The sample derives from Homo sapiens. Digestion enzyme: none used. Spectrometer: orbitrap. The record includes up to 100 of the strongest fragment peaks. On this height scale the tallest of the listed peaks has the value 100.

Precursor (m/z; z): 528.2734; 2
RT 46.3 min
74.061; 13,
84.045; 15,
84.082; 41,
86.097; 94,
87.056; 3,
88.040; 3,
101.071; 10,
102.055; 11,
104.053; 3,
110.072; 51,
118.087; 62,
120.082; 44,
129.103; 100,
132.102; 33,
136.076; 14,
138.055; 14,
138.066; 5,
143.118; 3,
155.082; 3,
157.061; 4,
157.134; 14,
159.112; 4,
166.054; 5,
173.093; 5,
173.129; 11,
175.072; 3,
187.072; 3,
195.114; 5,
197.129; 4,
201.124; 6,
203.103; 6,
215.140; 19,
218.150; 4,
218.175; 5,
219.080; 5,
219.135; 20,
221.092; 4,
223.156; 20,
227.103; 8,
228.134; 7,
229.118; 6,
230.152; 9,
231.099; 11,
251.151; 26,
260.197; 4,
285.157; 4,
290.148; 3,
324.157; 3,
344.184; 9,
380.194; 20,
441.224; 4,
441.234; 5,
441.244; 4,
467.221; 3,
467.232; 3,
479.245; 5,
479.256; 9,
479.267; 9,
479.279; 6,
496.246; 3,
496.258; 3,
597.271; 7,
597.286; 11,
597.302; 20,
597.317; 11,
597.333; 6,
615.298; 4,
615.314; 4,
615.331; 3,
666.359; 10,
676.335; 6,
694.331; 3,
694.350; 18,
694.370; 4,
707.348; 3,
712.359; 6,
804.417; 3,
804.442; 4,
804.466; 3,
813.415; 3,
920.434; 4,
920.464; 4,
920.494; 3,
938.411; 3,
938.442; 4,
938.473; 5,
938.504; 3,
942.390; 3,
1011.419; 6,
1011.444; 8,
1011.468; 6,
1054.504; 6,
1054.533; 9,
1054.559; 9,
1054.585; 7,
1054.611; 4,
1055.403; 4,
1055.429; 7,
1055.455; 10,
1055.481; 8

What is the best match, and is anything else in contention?
1. TLEPDRPEV [strong, 90%]

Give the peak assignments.
74.061: a1, 84.045: immonium E-H2O, 86.097: immonium L/I, 88.040: immonium D, 102.055: immonium E, 118.087: y1, 197.129: b2-H2O, 215.140: b2, 229.118: y2-H2O, 344.184: b3, 441.234: b4, 597.302: y5-H2O, 615.314: y5, 694.350: b6-H2O, 712.359: b6, 920.464: b8-H2O, 938.473: b8

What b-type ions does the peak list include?
b2, b3, b4, b6 and b8.

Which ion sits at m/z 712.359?
The peak at m/z 712.359 belongs to b6, i.e. the first 6 residues (TLEPDR), charge 1+.

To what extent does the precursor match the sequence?
The calculated m/z is 528.2720, so the error is +2.6 ppm.